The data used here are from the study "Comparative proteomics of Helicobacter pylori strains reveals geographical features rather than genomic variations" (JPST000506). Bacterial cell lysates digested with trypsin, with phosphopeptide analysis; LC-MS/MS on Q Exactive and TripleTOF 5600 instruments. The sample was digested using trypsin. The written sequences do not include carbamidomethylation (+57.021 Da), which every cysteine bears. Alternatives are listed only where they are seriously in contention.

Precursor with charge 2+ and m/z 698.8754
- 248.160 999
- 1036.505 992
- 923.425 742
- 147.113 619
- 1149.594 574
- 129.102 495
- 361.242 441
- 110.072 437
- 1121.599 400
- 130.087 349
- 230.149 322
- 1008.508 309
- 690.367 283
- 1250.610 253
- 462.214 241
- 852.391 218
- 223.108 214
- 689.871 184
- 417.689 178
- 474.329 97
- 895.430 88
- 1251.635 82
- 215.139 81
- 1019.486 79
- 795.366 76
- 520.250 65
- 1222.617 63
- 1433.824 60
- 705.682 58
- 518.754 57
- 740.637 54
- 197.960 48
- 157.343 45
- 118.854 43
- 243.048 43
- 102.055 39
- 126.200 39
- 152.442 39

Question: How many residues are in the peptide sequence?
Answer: 13 residues in total.

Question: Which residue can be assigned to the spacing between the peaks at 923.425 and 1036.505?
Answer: A gap of 113.080 fits leucine or isoleucine (L/I), residue mass 113.084.

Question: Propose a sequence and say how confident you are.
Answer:
- RYAETSSGALLTK, 99%

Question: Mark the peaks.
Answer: y1 at 147.113; y2 at 248.160; y3 at 361.242; y4 at 474.329; b4 at 520.250; b7 at 795.366; b8 at 852.391; b9 at 923.425; b9++ at 462.214; b10 at 1036.505; b10++ at 518.754; b11 at 1149.594; y1-H2O at 129.102; y1-NH3 at 130.087; y2-H2O at 230.149; y12-H2O at 1222.617; b8-H2O++ at 417.689; b10-NH3 at 1019.486; a9 at 895.430; a10 at 1008.508; a11 at 1121.599; precursor-H2O++ at 689.871; precursor-NH3++ at 690.367; int LT at 215.139; immonium E at 102.055